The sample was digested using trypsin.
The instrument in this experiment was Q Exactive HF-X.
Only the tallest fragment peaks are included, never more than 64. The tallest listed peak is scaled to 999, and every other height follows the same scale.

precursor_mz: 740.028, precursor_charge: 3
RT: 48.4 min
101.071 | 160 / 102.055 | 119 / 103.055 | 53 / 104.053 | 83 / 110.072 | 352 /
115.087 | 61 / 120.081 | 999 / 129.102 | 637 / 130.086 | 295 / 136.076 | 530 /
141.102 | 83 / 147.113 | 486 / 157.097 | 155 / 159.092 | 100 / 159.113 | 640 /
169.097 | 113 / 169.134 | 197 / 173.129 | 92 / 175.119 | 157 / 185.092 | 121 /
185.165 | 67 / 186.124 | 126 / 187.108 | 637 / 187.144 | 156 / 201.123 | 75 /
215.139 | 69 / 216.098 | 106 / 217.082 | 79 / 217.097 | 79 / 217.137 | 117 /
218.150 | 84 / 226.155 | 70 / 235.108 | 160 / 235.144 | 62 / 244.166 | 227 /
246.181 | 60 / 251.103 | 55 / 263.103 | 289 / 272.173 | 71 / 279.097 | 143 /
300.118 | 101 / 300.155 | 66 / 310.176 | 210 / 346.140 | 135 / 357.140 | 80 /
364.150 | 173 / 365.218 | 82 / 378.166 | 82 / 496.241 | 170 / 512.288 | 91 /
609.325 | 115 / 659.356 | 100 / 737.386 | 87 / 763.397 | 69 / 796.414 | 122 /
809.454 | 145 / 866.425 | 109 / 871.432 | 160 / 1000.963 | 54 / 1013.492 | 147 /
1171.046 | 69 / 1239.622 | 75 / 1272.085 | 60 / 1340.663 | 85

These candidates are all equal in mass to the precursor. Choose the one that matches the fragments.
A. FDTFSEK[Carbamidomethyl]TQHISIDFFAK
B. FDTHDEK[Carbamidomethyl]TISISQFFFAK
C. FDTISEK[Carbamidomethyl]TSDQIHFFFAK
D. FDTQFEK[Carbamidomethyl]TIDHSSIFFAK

Result: C, FDTISEK[Carbamidomethyl]TSDQIHFFFAK.

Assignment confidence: highly likely, 90%
Assigned peaks:
101.071 → imm. Q
102.055 → imm. E
110.072 → imm. H
120.081 → imm. F
129.102 → y1-H2O
130.086 → y1-NH3
147.113 → y1
201.123 → y2-NH3
218.150 → y2
235.108 → a2
263.103 → b2
346.140 → b3-H2O
364.150 → b3
365.218 → y3
512.288 → y4
659.356 → y5
763.397 → y12^2+
796.414 → y6
871.432 → y14^2+
1239.622 → y10
1340.663 → y11